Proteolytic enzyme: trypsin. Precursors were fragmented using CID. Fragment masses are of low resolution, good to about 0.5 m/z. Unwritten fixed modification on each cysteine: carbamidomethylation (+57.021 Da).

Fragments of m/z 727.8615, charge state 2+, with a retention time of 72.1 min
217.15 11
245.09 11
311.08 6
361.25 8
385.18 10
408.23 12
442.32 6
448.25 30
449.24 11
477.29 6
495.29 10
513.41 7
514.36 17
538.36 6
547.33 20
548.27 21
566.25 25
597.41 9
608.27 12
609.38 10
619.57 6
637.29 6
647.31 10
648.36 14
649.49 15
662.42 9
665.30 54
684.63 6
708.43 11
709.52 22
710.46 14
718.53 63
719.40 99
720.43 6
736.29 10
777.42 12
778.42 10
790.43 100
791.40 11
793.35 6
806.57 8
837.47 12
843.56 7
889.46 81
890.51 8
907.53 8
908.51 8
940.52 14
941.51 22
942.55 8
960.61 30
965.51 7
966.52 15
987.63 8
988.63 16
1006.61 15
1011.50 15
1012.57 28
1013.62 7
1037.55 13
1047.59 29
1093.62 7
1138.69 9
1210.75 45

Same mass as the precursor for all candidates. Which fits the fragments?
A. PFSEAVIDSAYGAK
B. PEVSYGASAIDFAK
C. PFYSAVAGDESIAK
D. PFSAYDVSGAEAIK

The answer is C, PFYSAVAGDESIAK. b and y ion matches: 2 for A, 1 for B, 17 for C and 4 for D.

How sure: 99%
Peak annotations:
547.33 → y5
662.42 → y6
719.40 → y7
790.43 → y8
889.46 → y9
960.61 → y10
1047.59 → y11
1210.75 → y12
245.09 → b2
408.23 → b3
495.29 → b4
566.25 → b5
665.30 → b6
736.29 → b7
793.35 → b8
908.51 → b9
1037.55 → b10
477.29 → b4-H2O
548.27 → b5-H2O
647.31 → b6-H2O
217.15 → a2
538.36 → a5
637.29 → a6
708.43 → a7
720.43 → y7 iso1
791.40 → y8 iso1
890.51 → y9 iso1